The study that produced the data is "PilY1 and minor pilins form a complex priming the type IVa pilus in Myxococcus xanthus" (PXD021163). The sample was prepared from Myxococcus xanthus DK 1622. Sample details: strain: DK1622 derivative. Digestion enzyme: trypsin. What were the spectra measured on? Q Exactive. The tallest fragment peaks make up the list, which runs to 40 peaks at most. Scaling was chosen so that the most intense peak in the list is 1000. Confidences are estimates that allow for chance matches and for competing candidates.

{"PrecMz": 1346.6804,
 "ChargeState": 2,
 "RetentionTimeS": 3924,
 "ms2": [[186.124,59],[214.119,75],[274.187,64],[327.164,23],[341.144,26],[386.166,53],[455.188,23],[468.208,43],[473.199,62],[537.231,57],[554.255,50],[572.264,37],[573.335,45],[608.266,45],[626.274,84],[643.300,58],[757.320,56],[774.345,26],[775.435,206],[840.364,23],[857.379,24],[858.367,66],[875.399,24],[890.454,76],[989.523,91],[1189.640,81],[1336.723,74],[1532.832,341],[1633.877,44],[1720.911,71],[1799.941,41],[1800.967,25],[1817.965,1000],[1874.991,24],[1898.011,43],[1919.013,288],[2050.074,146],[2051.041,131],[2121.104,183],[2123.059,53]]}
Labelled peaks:
y2 +VR 274.187
y5 +GLE 573.335
y7 +TT 775.435
y8 +D 890.454
y9 +V 989.523
y11 +SI 1189.640
y12 +F 1336.723
y14 +PV 1532.832
y15 +T 1633.877
y16 +S 1720.911
y17 +P 1817.965
y18 +T 1919.013
y19 +M 2050.074
y20 +A 2121.104
b2 +NV 214.119
b4 +GD 386.166
b5 +S 473.199
b6 +V 572.264
b7 +A 643.300
b8 +M 774.345
b9 +T 875.399
y17-H2O 1799.941
y17-NH3 1800.967
b5-H2O 455.188
b6-H2O 554.255
b7-NH3 626.274
b8-NH3 757.320
b9-H2O 857.379
b9-NH3 858.367
a2 186.124
Sequence: NVGDSVAMTPSTPVFSIVDTTGLEVR (firm)
PTMs: none | Matched intensity: 88% | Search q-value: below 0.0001 | From protein: Efflux transporter, RND family, MFP subunit (MXAN_2968, Q1D846) | Location: 197-222 | Measured neutral mass: 2691.346 Da